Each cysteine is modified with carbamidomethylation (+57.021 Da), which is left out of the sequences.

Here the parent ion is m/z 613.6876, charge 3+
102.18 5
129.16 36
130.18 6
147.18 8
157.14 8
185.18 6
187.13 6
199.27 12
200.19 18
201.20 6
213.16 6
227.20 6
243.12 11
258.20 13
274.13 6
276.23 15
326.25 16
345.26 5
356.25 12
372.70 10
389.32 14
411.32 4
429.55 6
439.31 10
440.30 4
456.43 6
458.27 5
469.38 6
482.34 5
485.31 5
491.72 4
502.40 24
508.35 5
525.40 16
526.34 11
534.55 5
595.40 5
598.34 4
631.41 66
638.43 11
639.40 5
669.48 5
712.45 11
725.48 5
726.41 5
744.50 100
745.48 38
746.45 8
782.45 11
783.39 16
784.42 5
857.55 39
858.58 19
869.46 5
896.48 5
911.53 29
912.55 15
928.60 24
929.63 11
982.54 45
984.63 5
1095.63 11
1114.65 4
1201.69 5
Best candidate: AKPDIISGEALIELLEK
Posterior probability: 60%
Fragment ions: 857.55 [y7] | 911.53 [y8-NH3] | 782.45 [b8] | 1114.65 [y10]

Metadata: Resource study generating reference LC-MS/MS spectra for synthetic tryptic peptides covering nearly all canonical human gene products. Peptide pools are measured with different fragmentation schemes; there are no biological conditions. Conditions of this sample: run type: standard. Fragmented using HCD. Origin: chemical peptide synthesis.